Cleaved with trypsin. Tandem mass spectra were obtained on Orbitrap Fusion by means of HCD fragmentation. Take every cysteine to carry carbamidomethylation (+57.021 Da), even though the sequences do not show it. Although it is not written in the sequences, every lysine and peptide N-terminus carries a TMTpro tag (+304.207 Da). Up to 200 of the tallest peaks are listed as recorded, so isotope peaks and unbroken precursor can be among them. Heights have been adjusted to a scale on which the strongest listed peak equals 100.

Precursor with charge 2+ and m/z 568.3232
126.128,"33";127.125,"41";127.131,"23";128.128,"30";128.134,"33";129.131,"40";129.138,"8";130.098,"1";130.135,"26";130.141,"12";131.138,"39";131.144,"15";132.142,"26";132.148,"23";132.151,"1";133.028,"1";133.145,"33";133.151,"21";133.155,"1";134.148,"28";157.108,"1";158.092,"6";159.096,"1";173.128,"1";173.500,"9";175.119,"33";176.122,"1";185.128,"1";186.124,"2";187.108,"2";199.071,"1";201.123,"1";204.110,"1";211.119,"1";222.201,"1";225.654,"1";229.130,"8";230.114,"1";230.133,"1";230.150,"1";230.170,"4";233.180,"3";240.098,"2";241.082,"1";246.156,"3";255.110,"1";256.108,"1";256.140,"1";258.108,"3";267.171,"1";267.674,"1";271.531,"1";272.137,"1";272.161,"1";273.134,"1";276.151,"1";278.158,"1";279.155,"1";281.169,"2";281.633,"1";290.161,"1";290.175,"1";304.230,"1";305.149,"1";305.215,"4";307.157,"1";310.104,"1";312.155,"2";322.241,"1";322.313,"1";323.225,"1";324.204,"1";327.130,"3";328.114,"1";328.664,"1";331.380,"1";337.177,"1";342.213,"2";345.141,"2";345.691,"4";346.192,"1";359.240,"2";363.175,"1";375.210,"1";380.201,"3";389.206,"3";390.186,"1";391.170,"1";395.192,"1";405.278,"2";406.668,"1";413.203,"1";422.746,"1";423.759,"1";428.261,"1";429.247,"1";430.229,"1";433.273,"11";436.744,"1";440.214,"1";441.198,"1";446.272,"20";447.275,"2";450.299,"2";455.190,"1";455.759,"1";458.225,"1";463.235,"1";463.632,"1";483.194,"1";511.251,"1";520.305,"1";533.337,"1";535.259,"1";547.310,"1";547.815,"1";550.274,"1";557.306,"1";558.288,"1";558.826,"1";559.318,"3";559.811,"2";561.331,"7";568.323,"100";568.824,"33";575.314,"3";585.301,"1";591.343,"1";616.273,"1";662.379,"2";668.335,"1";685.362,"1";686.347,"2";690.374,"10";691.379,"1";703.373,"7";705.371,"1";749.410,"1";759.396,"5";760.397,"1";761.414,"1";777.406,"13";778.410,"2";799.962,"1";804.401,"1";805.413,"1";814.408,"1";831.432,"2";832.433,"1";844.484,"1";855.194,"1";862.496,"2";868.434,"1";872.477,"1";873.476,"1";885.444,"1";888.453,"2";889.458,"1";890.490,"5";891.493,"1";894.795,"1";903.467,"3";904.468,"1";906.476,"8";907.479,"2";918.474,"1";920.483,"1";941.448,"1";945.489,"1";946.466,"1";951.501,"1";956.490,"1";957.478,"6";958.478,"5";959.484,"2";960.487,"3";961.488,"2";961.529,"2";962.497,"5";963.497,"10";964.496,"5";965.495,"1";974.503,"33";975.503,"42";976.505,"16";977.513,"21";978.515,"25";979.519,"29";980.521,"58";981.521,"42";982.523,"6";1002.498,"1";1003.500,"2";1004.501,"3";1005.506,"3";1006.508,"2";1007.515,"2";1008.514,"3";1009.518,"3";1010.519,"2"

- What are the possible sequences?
  QQESLAR
Reliability: almost certain

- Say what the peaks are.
  precursor(2+) 568.323, reporter 127.125, reporter 129.131, reporter 131.138, reporter 133.145, y1 175.119, precursor(2+)+i 568.824, reporter 128.134, reporter 126.128, reporter 128.128, reporter 134.148, reporter 130.135, reporter 132.142, reporter 127.131, reporter 132.148, reporter 133.151, y4 446.272, reporter 131.144, b4 777.406, reporter 130.141, b1 433.273, b3 690.374, reporter 129.138, y2-17 229.130, b2 561.331, y6 703.373, y1-17 158.092, b4-18 759.396, b5 890.490, whole tag 305.215, y2 246.156, precursor-18(2+) 559.318, int(QES-18) 327.130, y5 575.314, a1 405.278, a5 862.496, y3-17 342.213, y3 359.240, y4+i 447.275, a3 662.379, b6 961.529, y6-17 686.347, b4+i 778.410, precursor-17(2+) 559.811, int(QES) 345.141, b5+i 891.493, b5-18 872.477, a2 533.337, y5-17 558.288, y6-18 685.362, a4 749.410, y1+i 176.122, b3+i 691.379, y1-18 157.108, y4-17 429.247, y4-18 428.261, int(QESL) 458.225, y5-18(2+) 279.155, y5-18 557.306, b4-18+i 760.397, reporter 133.155, reporter 132.151, y2-17+i 230.133, y1-17+i 159.096, b5-18+i 873.476, int(SLA) 272.161

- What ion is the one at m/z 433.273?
  The ion b1 accounts for m/z 433.273: the first residue (Q), charge 1+.

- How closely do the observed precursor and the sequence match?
  Theoretical m/z 568.3232; mass error +0.1 ppm.

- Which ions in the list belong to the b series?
  b1, b2, b3, b4, b5 and b6.